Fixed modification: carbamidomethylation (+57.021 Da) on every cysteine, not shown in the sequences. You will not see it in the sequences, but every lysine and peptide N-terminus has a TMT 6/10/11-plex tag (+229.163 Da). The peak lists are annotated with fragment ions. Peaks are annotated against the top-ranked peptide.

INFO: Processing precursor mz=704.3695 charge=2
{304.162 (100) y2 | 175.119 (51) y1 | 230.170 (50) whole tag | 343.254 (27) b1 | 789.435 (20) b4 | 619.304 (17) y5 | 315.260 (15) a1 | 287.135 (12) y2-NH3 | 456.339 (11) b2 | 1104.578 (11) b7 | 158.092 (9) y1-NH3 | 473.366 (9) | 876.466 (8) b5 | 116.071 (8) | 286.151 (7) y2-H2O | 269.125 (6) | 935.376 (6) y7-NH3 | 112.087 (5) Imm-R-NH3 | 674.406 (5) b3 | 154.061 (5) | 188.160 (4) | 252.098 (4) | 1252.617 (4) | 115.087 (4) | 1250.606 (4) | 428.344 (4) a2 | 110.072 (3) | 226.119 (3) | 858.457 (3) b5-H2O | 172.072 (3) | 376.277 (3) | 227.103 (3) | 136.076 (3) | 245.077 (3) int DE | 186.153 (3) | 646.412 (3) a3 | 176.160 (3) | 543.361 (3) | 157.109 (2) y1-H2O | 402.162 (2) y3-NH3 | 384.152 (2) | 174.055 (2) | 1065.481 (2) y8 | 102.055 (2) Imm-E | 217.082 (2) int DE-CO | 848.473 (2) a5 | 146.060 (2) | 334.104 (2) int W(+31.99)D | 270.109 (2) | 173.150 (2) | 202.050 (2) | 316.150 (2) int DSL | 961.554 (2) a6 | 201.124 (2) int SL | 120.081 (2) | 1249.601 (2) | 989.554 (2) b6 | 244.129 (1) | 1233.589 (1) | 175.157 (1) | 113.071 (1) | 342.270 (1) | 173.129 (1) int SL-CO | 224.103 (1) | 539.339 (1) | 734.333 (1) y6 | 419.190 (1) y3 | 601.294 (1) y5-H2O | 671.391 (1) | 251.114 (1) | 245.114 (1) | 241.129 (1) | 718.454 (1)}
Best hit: LIW(+31.99)DSLDER, probability 90%
PTMs: dioxidation on W3 | Formula: C59[13C]4H99N14[15N]O21 | Calculated monoisotopic mass: 1406.7244 Da | Share of listed intensity explained: 79% | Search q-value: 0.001 | Protein match: Dystonin (Dst, Q91ZU6) | Residues: 6178-6186 | Protein's organism: Mus musculus | Neutral mass: 1406.724 Da | Residues whose order the peaks leave open: none

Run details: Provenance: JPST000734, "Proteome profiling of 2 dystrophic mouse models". The analysed material came from Mus musculus. Recorded for this sample: strain: C57BL/6 background; material: tibialis anterior muscle; health: mixed: healthy and Duchenne muscular dystrophy models; time: 80 weeks of age; multiplexed genotypes: wild type, mdx, mdx52 (3 mice each); fraction: IEF fraction 20. Peptides were generated by digestion with trypsin. Mass spectrometer Q Exactive, fragmentation HCD.